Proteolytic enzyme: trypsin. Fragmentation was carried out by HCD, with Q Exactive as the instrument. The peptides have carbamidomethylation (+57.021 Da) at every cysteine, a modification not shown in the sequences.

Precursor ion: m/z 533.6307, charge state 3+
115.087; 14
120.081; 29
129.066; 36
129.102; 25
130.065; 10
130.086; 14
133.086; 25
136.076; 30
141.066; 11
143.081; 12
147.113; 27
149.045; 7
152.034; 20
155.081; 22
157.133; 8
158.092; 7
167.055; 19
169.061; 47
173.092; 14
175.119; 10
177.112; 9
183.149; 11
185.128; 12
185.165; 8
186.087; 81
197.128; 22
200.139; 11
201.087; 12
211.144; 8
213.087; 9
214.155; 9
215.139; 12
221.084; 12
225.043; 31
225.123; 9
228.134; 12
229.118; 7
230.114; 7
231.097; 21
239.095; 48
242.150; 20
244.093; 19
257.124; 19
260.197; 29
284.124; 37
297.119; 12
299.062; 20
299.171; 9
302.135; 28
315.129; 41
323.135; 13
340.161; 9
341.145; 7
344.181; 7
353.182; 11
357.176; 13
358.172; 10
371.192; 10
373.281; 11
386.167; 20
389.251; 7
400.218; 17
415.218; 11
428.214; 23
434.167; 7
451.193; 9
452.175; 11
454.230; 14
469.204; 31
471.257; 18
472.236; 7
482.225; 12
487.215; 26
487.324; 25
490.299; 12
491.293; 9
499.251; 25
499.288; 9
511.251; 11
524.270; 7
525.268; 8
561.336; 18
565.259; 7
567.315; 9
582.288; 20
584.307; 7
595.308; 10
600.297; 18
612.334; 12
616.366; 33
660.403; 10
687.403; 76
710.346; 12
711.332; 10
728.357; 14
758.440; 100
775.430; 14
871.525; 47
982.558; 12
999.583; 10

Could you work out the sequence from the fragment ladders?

For the precursor at m/z 533.6307 in charge state 3+, the neutral mass is 1597.870 Da.

The y series is read from the C-terminus and starts from water plus a proton (19.018):
y1 147.113: +128.095 = K
y2 260.197: +113.084 = L/I
y3 373.281: +113.084 = L/I
y4 487.324: +114.043 = N
y5 616.366: +129.042 = E
y6 687.403: +71.037 = A
y7 758.440: +71.037 = A
y8 871.525: +113.085 = L/I
y9 999.583: +128.058 = Q
Subtract the last y ion from the whole peptide (MH+): 599.29 = residues not identified by this step

Take a proton (1.007) as the start and read the b series from the N-terminus:
b2 186.087: +185.080 = a gap consistent with A + N, or G + Q
b3 257.124: +71.037 = A
b4 358.172: +101.048 = T
b5 487.215: +129.043 = E
b6 600.297: +113.082 = L/I
b7 728.357: +128.060 = Q

Partial sequence: <gap 185.080>ATELQLAAENLLK. Read L as L or I.

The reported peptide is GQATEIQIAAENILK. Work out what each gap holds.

185.080 Da is GQ, whose residues add up to 185.080.
The peptide's calculated mass is 1597.868 Da.

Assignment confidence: 99%
Peak identities:
y1-H2O+ 129.102
y1-NH3+ 130.086
y1+ 147.113
a2+ 158.092
b2-NH3+ 169.061
b2+ 186.087
b3+ 257.124
y2+ 260.197
int ATE-H2O 284.124
int AEN-H2O 297.119
int ATE 302.135
int AEN 315.129
b4-H2O+ 340.161
b4-NH3+ 341.145
int TEI 344.181
int EIQ-H2O 353.182
int ENI 357.176
b4+ 358.172
int EIQ 371.192
y3+ 373.281
int AAEN 386.167
int ATEI 415.218
int AENI 428.214
b5-H2O+ 469.204
b5+ 487.215
y4+ 487.324
y9-H2O++ 491.293
b6-H2O+ 582.288
b6+ 600.297
y5+ 616.366
y6+ 687.403
b7-H2O+ 710.346
b7-NH3+ 711.332
b7+ 728.357
y7+ 758.440
y8+ 871.525
y9-NH3+ 982.558
y9+ 999.583